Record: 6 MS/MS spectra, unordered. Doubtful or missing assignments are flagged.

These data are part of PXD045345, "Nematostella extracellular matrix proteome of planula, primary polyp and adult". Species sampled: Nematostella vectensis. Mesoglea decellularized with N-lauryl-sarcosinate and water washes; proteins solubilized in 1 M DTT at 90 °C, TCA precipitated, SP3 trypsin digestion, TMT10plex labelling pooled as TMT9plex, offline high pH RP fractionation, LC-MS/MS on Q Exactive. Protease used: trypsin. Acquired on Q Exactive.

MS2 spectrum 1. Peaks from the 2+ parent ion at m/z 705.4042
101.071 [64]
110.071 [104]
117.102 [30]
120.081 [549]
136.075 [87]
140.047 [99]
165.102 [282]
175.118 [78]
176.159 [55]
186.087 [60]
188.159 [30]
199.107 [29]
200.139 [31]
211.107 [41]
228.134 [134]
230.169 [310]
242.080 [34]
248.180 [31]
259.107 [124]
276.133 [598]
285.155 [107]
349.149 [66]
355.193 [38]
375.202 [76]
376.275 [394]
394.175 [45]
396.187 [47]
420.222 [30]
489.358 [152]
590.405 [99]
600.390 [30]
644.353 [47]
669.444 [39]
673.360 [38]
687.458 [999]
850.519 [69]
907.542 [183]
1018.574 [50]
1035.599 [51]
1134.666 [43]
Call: FQVQGYPTIK[TMT6plex] (firm)
Monoisotopic mass: 1408.7917 Da
Cleavages seen: 8 of 9
Species: Nematostella vectensis
Neutral mass: 1408.794 Da
Assigned peaks:
101.071 [64] [Q immonium]
110.071 [104] [unknown]
117.102 [30] [unknown]
120.081 [549] [F immonium]
136.075 [87] [Y immonium]
140.047 [99] [unknown]
165.102 [282] [unknown]
175.118 [78] [unknown]
176.159 [55] [unknown]
186.087 [60] [QG internal]
188.159 [30] [unknown]
199.107 [29] [PT internal]
200.139 [31] [QV-CO internal]
211.107 [41] [unknown]
228.134 [134] [QV internal]
230.169 [310] [whole tag]
242.080 [34] [unknown]
248.180 [31] [unknown]
259.107 [124] [b2-NH3]
276.133 [598] [b2]
285.155 [107] [VQG internal]
349.149 [66] [QGY internal]
355.193 [38] [unknown]
375.202 [76] [b3]
376.275 [394] [y1]
394.175 [45] [unknown]
396.187 [47] [unknown]
420.222 [30] [unknown]
489.358 [152] [y2]
590.405 [99] [y3]
600.390 [30] [unknown]
644.353 [47] [unknown]
669.444 [39] [y4-H2O]
673.360 [38] [unknown]
687.458 [999] [y4]
850.519 [69] [y5]
907.542 [183] [y6]
1018.574 [50] [y7-NH3]
1035.599 [51] [y7]
1134.666 [43] [y8]

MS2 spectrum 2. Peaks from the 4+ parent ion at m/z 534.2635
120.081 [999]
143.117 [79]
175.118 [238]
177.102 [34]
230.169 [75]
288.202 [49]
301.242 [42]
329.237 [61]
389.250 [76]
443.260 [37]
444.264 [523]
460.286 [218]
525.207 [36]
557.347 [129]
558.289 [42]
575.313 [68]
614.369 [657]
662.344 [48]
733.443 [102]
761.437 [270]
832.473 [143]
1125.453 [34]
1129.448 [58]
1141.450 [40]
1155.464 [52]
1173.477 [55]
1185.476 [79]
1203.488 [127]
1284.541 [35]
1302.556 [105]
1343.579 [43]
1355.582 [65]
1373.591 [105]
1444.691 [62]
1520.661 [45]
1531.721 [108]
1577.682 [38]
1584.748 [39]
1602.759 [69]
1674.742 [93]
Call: not identified
Neutral mass: 2133.025 Da

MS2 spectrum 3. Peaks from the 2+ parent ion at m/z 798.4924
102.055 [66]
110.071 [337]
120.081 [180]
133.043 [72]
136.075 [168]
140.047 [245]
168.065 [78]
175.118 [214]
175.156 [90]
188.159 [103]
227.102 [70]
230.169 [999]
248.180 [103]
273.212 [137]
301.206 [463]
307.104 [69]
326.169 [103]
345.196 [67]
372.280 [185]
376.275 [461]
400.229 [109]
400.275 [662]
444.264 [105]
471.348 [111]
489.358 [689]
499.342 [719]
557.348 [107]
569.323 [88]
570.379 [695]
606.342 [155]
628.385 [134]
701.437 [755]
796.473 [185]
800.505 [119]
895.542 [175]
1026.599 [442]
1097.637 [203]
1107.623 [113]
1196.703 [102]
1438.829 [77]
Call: [TMT6plex]-AVVAPEVPDIK[TMT6plex] (firm)
Monoisotopic mass: 1594.9700 Da
Cleavages seen: 8 of 10
Species: Nematostella vectensis
Neutral mass: 1594.970 Da
Assigned peaks:
102.055 [66] [E immonium]
110.071 [337] [unknown]
120.081 [180] [unknown]
133.043 [72] [unknown]
136.075 [168] [unknown]
140.047 [245] [unknown]
168.065 [78] [unknown]
175.118 [214] [unknown]
175.156 [90] [unknown]
188.159 [103] [unknown]
227.102 [70] [PE internal]
230.169 [999] [whole tag]
248.180 [103] [unknown]
273.212 [137] [a1]
301.206 [463] [b1]
307.104 [69] [unknown]
326.169 [103] [PEV internal]
345.196 [67] [unknown]
372.280 [185] [a2]
376.275 [461] [y1]
400.229 [109] [unknown]
400.275 [662] [b2]
444.264 [105] [unknown]
471.348 [111] [a3]
489.358 [689] [y2]
499.342 [719] [b3]
557.348 [107] [unknown]
569.323 [88] [unknown]
570.379 [695] [b4]
606.342 [155] [unknown]
628.385 [134] [unknown]
701.437 [755] [y4]
796.473 [185] [b6]
800.505 [119] [y5]
895.542 [175] [b7]
1026.599 [442] [y7]
1097.637 [203] [y8]
1107.623 [113] [b9]
1196.703 [102] [y9]
1438.829 [77] [unknown]

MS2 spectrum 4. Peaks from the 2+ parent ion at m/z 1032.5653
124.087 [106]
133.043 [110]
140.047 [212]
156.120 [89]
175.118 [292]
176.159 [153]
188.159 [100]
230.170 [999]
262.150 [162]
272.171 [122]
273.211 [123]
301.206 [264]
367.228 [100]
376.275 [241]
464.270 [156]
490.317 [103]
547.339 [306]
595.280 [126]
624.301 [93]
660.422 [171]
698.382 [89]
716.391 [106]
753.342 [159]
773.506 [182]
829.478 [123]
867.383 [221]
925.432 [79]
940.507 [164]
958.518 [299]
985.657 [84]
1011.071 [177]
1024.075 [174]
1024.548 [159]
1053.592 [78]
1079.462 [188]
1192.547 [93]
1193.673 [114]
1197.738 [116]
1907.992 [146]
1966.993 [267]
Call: [TMT6plex]-AYC[Carbamidomethyl]ENPDIVLLGNK[TMT6plex] (firm)
Monoisotopic mass: 2063.1127 Da
Cleavages seen: 12 of 13
Neutral mass: 2063.116 Da
Assigned peaks:
124.087 [106] [unknown]
133.043 [110] [C(cam) immonium]
140.047 [212] [unknown]
156.120 [89] [unknown]
175.118 [292] [unknown]
176.159 [153] [unknown]
188.159 [100] [unknown]
230.170 [999] [whole tag]
262.150 [162] [unknown]
272.171 [122] [unknown]
273.211 [123] [a1]
301.206 [264] [b1]
367.228 [100] [unknown]
376.275 [241] [y1]
464.270 [156] [b2]
490.317 [103] [y2]
547.339 [306] [y3]
595.280 [126] [unknown]
624.301 [93] [b3]
660.422 [171] [y4]
698.382 [89] [unknown]
716.391 [106] [unknown]
753.342 [159] [b4]
773.506 [182] [y5]
829.478 [123] [unknown]
867.383 [221] [b5]
925.432 [79] [unknown]
940.507 [164] [unknown]
958.518 [299] [unknown]
985.657 [84] [y7]
1011.071 [177] [unknown]
1024.075 [174] [unknown]
1024.548 [159] [unknown]
1053.592 [78] [unknown]
1079.462 [188] [b7]
1192.547 [93] [b8]
1193.673 [114] [unknown]
1197.738 [116] [y9]
1907.992 [146] [unknown]
1966.993 [267] [unknown]

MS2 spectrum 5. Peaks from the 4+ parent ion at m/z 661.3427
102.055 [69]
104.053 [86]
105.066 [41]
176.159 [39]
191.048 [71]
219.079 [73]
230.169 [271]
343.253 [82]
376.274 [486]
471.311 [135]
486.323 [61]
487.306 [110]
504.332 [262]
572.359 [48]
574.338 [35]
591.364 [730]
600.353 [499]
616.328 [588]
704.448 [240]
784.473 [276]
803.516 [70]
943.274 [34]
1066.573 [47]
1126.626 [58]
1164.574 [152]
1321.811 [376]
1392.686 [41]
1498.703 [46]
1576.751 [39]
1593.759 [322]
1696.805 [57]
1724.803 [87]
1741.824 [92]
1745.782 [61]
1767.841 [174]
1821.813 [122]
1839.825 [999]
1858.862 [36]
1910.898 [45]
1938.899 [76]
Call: [TMT6plex]-LQELALNDEVSNMDVLSQK[TMT6plex] plus a potassium ion in place of a proton (+37.956 Da), site not determined (good)
Species: Nematostella vectensis
Neutral mass: 2641.342 Da
Assigned peaks:
102.055 [69] [E immonium]
104.053 [86] [M immonium]
105.066 [41] [unknown]
176.159 [39] [unknown]
191.048 [71] [unknown]
219.079 [73] [unknown]
230.169 [271] [whole tag]
343.253 [82] [b1]
376.274 [486] [y1]
471.311 [135] [b2]
486.323 [61] [y2-H2O]
487.306 [110] [y2-NH3]
504.332 [262] [y2]
572.359 [48] [a3]
574.338 [35] [y3-NH3]
591.364 [730] [y3]
600.353 [499] [b3]
616.328 [588] [unknown]
704.448 [240] [y4]
784.473 [276] [b5]
803.516 [70] [y5]
943.274 [34] [unknown]
1066.573 [47] [unknown]
1126.626 [58] [b8]
1164.574 [152] [unknown]
1321.811 [376] [unknown]
1392.686 [41] [b10]
1498.703 [46] [y11-H2O]
1576.751 [39] [b12-NH3]
1593.759 [322] [b12]
1696.805 [57] [a13]
1724.803 [87] [b13]
1741.824 [92] [unknown]
1745.782 [61] [y13]
1767.841 [174] [unknown]
1821.813 [122] [b14-H2O]
1839.825 [999] [b14]
1858.862 [36] [y14]
1910.898 [45] [a15]
1938.899 [76] [b15]

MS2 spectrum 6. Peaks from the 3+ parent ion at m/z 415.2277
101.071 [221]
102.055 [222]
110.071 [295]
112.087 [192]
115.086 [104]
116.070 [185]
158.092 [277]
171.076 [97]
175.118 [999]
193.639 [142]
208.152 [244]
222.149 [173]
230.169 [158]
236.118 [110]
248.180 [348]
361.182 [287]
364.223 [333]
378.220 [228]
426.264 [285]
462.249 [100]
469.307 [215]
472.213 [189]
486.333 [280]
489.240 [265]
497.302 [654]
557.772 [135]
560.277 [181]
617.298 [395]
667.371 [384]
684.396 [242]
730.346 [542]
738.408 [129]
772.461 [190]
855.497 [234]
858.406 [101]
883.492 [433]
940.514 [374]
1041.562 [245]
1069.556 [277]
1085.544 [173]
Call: [TMT6plex]-RGAP[Oxidation]GAQGER (good)
Monoisotopic mass: 1242.6632 Da
Cleavages seen: 9 of 9
Species: Nematostella vectensis
Neutral mass: 1242.661 Da
Assigned peaks:
101.071 [221] [Q immonium]
102.055 [222] [E immonium]
110.071 [295] [unknown]
112.087 [192] [R-NH3 immonium]
115.086 [104] [unknown]
116.070 [185] [unknown]
158.092 [277] [y1-NH3]
171.076 [97] [P[Oxidation]G internal]
175.118 [999] [y1]
193.639 [142] [b1++]
208.152 [244] [unknown]
222.149 [173] [b2++]
230.169 [158] [whole tag]
236.118 [110] [y4-H2O++]
248.180 [348] [unknown]
361.182 [287] [y3]
364.223 [333] [unknown]
378.220 [228] [b6++]
426.264 [285] [b2-NH3]
462.249 [100] [b8-NH3++]
469.307 [215] [unknown]
472.213 [189] [y4-NH3]
486.333 [280] [a3]
489.240 [265] [y4]
497.302 [654] [b3-NH3]
557.772 [135] [unknown]
560.277 [181] [y5]
617.298 [395] [y6]
667.371 [384] [b5-NH3]
684.396 [242] [b5]
730.346 [542] [y7]
738.408 [129] [b6-NH3]
772.461 [190] [unknown]
855.497 [234] [a7]
858.406 [101] [y9]
883.492 [433] [b7]
940.514 [374] [b8]
1041.562 [245] [a9]
1069.556 [277] [b9]
1085.544 [173] [unknown]